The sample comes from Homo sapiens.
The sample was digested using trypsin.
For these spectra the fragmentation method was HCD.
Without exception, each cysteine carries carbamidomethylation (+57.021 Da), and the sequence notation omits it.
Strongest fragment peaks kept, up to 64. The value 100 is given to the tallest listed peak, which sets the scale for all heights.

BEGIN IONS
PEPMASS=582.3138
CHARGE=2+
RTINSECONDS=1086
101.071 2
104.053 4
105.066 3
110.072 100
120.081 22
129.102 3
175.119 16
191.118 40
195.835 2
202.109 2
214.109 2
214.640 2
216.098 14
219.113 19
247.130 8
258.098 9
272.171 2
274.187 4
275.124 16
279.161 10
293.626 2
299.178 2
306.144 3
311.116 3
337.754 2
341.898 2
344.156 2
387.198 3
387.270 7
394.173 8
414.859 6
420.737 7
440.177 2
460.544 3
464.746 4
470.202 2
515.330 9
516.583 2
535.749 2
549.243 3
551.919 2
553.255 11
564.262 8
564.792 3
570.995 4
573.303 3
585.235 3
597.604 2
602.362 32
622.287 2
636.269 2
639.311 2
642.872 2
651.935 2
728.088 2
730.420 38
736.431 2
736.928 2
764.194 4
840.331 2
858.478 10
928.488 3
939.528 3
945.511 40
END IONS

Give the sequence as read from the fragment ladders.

A neutral mass of 1162.613 Da follows from the precursor at m/z 582.3138 with charge 2+.

y ladder (C-terminus first), start = water + proton (19.018):
y1 175.119: +156.101 = R
y2 274.187: +99.068 = V
y3 387.270: +113.083 = L/I
y4 515.330: +128.060 = Q
y5 602.362: +87.032 = S
y6 730.420: +128.058 = Q
y7 858.478: +128.058 = Q
y8 945.511: +87.033 = S
Gap between the last y ion and the whole peptide (MH+): 218.11 = possibly A + F (order not shown)

b series | from N-terminus | start H+ (1.007):
b2 219.113: +218.106 = possibly A + F (order not shown)
b3 306.144: +87.031 = S

Partial sequence: [gap 218.106]SQQSQLVR. Read L as L or I.

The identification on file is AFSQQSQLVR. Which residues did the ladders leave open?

218.106 Da is AF, whose residues add up to 218.106.
Total: 1162.609 Da calculated, 1162.613 Da from the precursor.

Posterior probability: 99%
Interpreted peaks:
m/z 945.511: y8
m/z 191.118: a2
m/z 730.420: y6
m/z 602.362: y5
m/z 120.081: imm. F
m/z 219.113: b2
m/z 175.119: y1
m/z 216.098: SQ internal
m/z 858.478: y7
m/z 515.330: y4
m/z 387.270: y3
m/z 420.737: y7-H2O 2+
m/z 464.746: y8-NH3 2+
m/z 274.187: y2
m/z 573.303: p-H2O 2+
m/z 306.144: b3
m/z 928.488: y8-NH3
m/z 344.156: SQQ internal
m/z 101.071: imm. Q